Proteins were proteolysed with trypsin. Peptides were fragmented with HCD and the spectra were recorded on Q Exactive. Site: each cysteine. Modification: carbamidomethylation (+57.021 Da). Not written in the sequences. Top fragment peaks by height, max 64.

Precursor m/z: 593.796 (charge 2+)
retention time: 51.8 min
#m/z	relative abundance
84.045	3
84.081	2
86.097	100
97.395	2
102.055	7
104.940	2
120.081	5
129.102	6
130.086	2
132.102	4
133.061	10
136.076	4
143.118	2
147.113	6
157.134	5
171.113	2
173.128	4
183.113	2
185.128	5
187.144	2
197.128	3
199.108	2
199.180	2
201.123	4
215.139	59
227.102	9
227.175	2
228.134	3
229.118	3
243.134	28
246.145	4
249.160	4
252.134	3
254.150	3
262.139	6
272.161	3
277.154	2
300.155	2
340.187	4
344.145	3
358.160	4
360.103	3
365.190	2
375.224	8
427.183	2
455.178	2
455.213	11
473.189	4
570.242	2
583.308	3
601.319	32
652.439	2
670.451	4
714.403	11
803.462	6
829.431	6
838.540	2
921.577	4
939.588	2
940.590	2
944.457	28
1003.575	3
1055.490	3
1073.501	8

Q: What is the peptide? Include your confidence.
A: {"LEDDLPELDK": "99%"}

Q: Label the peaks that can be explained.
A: 84.05 is imm E-H2O | 84.08 is imm K-NH3 | 86.10 is imm L/I | 102.06 is imm E | 129.10 is y1-H2O | 130.09 is y1-NH3 | 147.11 is y1 | 199.11 is int PE-CO | 201.12 is int DL-CO | 215.14 is a2 | 227.10 is int PE | 229.12 is int DL | 243.13 is b2 | 262.14 is y2 | 340.19 is int LPE | 344.15 is int DDL | 358.16 is b3 | 360.10 is int EDD | 375.22 is y3 | 455.18 is b4-H2O | 455.21 is int DLPE | 473.19 is b4 | 583.31 is y5-H2O | 601.32 is y5 | 714.40 is y6 | 829.43 is y7 | 944.46 is y8 | 1055.49 is y9-H2O | 1073.50 is y9

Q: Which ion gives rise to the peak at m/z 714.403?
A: That's y6 at m/z 714.403, in other words the last 6 residues (LPELDK), charge 1+.

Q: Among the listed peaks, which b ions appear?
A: b2, b3 and b4.

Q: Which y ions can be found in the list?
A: y1, y2, y3, y5, y6, y7, y8 and y9.

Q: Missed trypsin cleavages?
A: Missed cleavages: none.